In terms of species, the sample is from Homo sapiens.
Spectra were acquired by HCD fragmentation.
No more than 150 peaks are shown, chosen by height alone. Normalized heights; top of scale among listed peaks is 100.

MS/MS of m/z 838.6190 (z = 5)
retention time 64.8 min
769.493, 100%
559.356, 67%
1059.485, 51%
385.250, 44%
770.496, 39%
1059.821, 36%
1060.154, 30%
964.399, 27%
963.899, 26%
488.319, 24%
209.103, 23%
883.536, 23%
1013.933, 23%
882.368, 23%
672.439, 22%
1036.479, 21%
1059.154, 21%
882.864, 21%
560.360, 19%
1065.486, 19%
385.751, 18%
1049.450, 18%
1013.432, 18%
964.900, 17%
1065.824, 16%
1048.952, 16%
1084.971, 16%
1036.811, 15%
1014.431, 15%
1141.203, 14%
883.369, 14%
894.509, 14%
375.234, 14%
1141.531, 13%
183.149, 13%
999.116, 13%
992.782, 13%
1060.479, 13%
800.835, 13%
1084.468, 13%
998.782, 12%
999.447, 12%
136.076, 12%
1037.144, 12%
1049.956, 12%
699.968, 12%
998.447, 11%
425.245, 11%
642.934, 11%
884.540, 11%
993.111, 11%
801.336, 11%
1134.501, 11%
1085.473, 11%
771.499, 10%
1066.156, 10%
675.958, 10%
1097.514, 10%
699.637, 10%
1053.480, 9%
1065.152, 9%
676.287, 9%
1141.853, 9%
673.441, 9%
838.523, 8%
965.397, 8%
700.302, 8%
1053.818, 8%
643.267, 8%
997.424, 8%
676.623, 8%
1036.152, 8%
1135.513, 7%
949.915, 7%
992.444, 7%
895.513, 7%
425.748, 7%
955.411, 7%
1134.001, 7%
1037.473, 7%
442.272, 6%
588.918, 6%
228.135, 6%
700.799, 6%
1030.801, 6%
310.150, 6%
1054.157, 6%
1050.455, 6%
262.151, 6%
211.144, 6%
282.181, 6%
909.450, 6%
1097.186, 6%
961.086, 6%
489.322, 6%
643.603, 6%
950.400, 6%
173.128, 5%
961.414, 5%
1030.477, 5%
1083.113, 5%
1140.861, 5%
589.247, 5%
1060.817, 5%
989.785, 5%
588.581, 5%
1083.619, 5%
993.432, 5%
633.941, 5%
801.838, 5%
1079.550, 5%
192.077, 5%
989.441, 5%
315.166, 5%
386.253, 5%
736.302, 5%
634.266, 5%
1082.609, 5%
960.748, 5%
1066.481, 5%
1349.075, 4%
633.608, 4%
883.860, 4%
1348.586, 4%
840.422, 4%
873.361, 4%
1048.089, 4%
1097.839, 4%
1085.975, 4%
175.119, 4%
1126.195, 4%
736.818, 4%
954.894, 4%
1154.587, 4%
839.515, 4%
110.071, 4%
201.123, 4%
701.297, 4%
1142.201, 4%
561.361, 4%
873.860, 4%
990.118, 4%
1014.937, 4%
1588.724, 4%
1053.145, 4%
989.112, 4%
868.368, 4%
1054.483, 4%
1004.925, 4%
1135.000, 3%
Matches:
  AHTGEESVADHHEAEYYVAAVYEHPSILSLNPLALISR (confident, 99%)
Modified residues: none
Chemical formula: C187H282N50O60
Calculated mass: 4188.0552 Da
Error: +0.8 ppm
Share of listed intensity explained: 72%
Backbone bonds with an ion: 23 of 37
Peak identities: H immonium = 110.071, Y immonium = 136.076, internal-SI-CO = 173.128, y1 = 175.119, internal-PL-CO = 183.149, internal-SI = 201.123, b2 = 209.103, internal-PL = 211.144, internal-LN = 228.135, y2 = 262.151, internal-PLA = 282.181, b3 = 310.150, internal-SLN = 315.166, y3 = 375.234, y7(2+) = 385.250, y7(2+) 13C = 385.751, y7(2+) 13C2 = 386.253, y8(2+) = 442.272, y4 = 488.319, y4 13C = 489.322, y5 = 559.356, y5 13C = 560.360, y5 13C2 = 561.361, b16(3+) = 588.581, b16(3+) 13C = 588.918, b16(3+) 13C2 = 589.247, b17(3+) = 642.934, b17(3+) 13C = 643.267, b17(3+) 13C2 = 643.603, y6 = 672.439, y6 13C = 673.441, b18(3+) = 675.958, b18(3+) 13C = 676.287, b18(3+) 13C2 = 676.623, b19(3+) = 699.637, b19(3+) 13C = 699.968, b19(3+) 13C2 = 700.302, y7 = 769.493, y7 13C = 770.496, y7 13C2 = 771.499, b15(2+) = 800.835, b15(2+) 13C = 801.336, b15(2+) 13C2 = 801.838, b16-H2O(2+) = 873.361, b16-H2O(2+) 13C = 873.860, b16(2+) = 882.368, b16(2+) 13C = 882.864, b16(2+) 13C2 = 883.369, y8 = 883.536, y8 13C = 884.540, b17-H2O(2+) = 954.894, b26(3+) = 960.748, b26(3+) 13C = 961.086, b26(3+) 13C2 = 961.414, b17(2+) = 963.899, b17(2+) 13C = 964.399, b17(2+) 13C2 = 964.900, b17(2+) 13C3 = 965.397, b10 = 997.424, b27(3+) = 998.447, b27(3+) 13C = 998.782, b27(3+) 13C2 = 999.116, b27(3+) 13C3 = 999.447, b18(2+) = 1013.432, b18(2+) 13C = 1013.933, b18(2+) 13C2 = 1014.431, b18(2+) 13C3 = 1014.937, b28(3+) = 1036.152, b28(3+) 13C = 1036.479, b28(3+) 13C2 = 1036.811, b28(3+) 13C3 = 1037.144, b19(2+) = 1048.952, b19(2+) 13C = 1049.450, b19(2+) 13C2 = 1049.956, b19(2+) 13C3 = 1050.455, b29(3+) = 1065.152, b29(3+) 13C = 1065.486, b29(3+) 13C2 = 1065.824, b29(3+) 13C3 = 1066.156, y20(2+) = 1082.609, y20(2+) 13C = 1083.113, y20(2+) 13C2 = 1083.619, b20(2+) = 1084.468, b20(2+) 13C = 1084.971, b20(2+) 13C2 = 1085.473, b20(2+) 13C3 = 1085.975, b21(2+) = 1134.001, b21(2+) 13C = 1134.501, b21(2+) 13C2 = 1135.000, b31(3+) = 1140.861, b31(3+) 13C = 1141.203, b31(3+) 13C2 = 1141.531, b24(2+) = 1348.586